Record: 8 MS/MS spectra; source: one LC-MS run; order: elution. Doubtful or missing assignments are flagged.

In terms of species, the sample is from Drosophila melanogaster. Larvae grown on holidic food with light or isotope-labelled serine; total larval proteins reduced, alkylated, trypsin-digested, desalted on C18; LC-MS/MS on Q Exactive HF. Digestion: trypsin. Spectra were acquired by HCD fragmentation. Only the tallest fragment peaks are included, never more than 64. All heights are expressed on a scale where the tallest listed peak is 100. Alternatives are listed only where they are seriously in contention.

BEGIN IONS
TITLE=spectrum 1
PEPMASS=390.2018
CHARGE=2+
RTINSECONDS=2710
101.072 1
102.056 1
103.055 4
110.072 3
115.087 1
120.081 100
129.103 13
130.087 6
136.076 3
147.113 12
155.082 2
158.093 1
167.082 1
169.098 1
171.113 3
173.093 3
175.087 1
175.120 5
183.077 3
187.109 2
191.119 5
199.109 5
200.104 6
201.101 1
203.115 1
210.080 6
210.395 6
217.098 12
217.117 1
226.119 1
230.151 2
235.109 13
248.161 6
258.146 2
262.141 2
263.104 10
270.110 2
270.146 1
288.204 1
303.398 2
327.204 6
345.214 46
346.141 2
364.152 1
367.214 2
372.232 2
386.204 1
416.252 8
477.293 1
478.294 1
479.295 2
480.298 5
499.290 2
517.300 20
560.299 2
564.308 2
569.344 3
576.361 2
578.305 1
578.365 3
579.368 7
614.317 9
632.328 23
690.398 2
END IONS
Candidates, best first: unassigned

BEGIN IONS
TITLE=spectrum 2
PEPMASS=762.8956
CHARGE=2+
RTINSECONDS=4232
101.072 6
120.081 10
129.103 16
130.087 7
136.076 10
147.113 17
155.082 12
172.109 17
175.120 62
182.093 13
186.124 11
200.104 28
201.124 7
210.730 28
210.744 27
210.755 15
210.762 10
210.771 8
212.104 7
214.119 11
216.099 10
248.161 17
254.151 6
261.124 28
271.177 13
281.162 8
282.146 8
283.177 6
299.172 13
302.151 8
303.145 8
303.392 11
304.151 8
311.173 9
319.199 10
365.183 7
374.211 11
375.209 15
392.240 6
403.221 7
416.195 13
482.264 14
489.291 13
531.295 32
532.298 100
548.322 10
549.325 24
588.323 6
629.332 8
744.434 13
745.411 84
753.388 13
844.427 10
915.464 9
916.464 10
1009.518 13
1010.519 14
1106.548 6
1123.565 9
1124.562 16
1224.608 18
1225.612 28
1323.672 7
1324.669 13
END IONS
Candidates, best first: no confident match

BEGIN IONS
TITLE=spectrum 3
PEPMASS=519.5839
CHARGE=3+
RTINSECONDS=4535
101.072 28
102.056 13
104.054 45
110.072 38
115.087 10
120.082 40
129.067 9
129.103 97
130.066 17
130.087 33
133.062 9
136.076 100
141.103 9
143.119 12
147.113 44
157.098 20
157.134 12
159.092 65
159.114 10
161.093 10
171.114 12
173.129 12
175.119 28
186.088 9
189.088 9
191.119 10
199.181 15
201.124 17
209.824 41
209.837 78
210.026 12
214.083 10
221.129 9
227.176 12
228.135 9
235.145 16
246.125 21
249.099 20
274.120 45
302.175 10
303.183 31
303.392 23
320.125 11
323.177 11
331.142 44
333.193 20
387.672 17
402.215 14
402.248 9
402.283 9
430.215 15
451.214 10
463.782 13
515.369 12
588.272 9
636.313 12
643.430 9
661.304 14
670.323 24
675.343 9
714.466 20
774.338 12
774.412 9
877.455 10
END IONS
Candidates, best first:
1) MYRHEGISSYWK (0.95)
Chemical formula: C71H101N19O19S
Precursor mass error: +3.6 ppm
Residues whose order the peaks leave open: M1-R3, E5-G6, S8-Y10
Peak annotations: 147.11 (y1); 333.19 (y2); 670.32 (y5); 451.21 (b3); 588.27 (b4); 774.34 (b6); 387.67 (b6(2+)); 129.10 (y1-H2O); 130.09 (y1-NH3); 102.06 (imm(E)); 104.05 (imm(M)); 110.07 (imm(H)); 136.08 (imm(Y)); 159.09 (imm(W))

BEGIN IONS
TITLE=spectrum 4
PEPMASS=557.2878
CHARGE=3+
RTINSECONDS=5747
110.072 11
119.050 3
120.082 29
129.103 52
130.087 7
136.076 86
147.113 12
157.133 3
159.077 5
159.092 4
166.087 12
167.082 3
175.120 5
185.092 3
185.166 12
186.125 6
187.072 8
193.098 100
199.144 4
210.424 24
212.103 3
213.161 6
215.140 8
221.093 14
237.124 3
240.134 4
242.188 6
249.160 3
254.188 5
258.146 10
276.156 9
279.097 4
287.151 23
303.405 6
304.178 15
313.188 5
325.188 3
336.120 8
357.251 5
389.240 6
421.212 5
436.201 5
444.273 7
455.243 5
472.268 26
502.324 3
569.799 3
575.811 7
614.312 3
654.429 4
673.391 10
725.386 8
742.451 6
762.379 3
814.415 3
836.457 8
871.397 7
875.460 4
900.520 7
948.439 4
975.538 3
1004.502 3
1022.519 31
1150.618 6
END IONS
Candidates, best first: no reliable match

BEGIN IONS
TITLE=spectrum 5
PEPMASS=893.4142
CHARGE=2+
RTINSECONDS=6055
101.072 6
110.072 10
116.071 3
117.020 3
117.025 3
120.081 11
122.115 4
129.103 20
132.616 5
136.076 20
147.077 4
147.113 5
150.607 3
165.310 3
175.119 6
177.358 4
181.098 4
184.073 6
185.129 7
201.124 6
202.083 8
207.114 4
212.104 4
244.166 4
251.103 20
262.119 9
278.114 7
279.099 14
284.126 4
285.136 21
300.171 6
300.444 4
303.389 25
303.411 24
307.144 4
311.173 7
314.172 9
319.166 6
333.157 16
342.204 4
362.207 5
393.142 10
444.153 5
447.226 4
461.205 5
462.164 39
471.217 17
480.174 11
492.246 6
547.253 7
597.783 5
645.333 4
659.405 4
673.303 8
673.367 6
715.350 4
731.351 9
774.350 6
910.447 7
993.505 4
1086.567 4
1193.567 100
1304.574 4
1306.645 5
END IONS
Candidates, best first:
1) DYNSLPGENTQFC(cam)IK (0.85)
Chemical formula: C77H116N20O27S
Precursor mass error: +5.5 ppm
Residues whose order the peaks leave open: D1-Y2, P6-E8, N9-I14
Peak annotations: 147.11 (y1); 910.45 (y7); 1193.57 (y10); 1306.65 (y11); 279.10 (b2); 393.14 (b3); 480.17 (b4); 129.10 (y1-H2O); 462.16 (b4-H2O); 251.10 (a2); 284.13 (int. PGE); 101.07 (imm(Q)); 120.08 (imm(F)); 136.08 (imm(Y))

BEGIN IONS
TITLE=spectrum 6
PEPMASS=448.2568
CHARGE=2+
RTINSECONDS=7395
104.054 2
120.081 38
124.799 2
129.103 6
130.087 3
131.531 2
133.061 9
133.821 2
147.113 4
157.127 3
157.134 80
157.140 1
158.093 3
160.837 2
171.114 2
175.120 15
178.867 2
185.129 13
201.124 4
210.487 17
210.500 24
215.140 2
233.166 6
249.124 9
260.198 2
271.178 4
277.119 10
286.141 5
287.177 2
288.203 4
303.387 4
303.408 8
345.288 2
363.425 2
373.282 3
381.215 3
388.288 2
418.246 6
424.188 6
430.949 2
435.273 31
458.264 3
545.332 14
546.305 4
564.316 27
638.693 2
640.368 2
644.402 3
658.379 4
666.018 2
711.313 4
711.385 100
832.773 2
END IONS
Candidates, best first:
1) AIFEFLR (0.90)
Chemical formula: C44H66N10O10
Precursor mass error: +3.0 ppm
Residues whose order the peaks leave open: A1-I2
Peak annotations: 175.12 (y1); 288.20 (y2); 435.27 (y3); 564.32 (y4); 711.39 (y5); 185.13 (b2); 158.09 (y1-NH3); 271.18 (y2-NH3); 418.25 (y3-NH3); 546.31 (y4-H2O); 157.13 (a2); 249.12 (int. FE-CO); 277.12 (int. FE); 424.19 (int. FEF); 120.08 (imm(F))

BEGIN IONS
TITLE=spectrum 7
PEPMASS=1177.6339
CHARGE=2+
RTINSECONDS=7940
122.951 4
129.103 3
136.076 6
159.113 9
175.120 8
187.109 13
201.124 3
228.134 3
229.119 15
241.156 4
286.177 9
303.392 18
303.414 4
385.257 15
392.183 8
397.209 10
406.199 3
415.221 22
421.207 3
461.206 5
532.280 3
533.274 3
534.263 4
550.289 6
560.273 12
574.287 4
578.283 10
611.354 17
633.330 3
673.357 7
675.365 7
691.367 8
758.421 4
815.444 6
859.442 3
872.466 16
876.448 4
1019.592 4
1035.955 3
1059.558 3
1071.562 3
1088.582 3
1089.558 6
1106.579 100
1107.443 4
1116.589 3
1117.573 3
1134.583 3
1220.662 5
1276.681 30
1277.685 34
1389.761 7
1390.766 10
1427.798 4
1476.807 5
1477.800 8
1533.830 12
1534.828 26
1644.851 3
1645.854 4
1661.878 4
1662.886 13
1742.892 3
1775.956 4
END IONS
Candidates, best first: unassigned

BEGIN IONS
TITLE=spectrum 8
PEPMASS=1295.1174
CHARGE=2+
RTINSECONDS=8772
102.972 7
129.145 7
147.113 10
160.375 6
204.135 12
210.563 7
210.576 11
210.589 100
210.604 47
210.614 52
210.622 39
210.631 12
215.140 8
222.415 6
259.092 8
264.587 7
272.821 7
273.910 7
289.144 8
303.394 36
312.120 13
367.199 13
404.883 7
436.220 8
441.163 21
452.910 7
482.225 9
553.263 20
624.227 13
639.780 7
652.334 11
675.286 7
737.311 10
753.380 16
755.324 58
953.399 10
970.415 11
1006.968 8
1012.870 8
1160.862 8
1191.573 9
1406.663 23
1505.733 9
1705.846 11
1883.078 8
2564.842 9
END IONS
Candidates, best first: unknown